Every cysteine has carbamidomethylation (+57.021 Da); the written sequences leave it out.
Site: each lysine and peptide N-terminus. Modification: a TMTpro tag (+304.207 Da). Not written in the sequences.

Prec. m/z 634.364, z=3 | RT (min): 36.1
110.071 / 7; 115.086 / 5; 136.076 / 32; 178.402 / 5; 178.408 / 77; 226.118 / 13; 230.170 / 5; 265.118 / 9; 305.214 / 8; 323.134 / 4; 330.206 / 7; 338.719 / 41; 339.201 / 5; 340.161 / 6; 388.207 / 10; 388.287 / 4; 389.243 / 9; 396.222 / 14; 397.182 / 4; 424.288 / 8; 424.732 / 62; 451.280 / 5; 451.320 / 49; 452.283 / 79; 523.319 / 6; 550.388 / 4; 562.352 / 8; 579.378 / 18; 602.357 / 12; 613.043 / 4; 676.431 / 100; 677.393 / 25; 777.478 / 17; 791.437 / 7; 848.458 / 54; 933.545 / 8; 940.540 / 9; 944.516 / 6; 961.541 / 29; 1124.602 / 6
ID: FPQNGLYTPQK, probability 99%
Monoisotopic mass: 1900.0704 Da
Matched intensity: 71%
Backbone bonds with an ion: 9 of 10
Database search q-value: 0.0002
Protein: Phospholipid-transporting ATPase IF (ATP11B, Q9Y2G3)
Species: Homo sapiens
Precursor neutral mass: 1900.070 Da
Order not shown by the fragments: P2-Q3
Assignments: 136.076 Y immonium | 226.118 int. PQ | 265.118 int. YT | 305.214 tag ion | 330.206 y3-NH3++ | 338.719 y3++ | 340.161 int. PQN | 389.243 y4++ | 397.182 int. PQNG | 424.288 a1 | 451.320 y1 | 452.283 b1 | 562.352 y2-NH3 | 579.378 y2 | 676.431 y3 | 677.393 b3 | 777.478 y4 | 791.437 b4 | 848.458 b5 | 933.545 a6 | 940.540 y5 | 944.516 b6-NH3 | 961.541 b6 | 1124.602 b7

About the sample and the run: The sample is from Homo sapiens. Protease for the digest: trypsin. Run on Orbitrap Fusion Lumos, fragmented with HCD.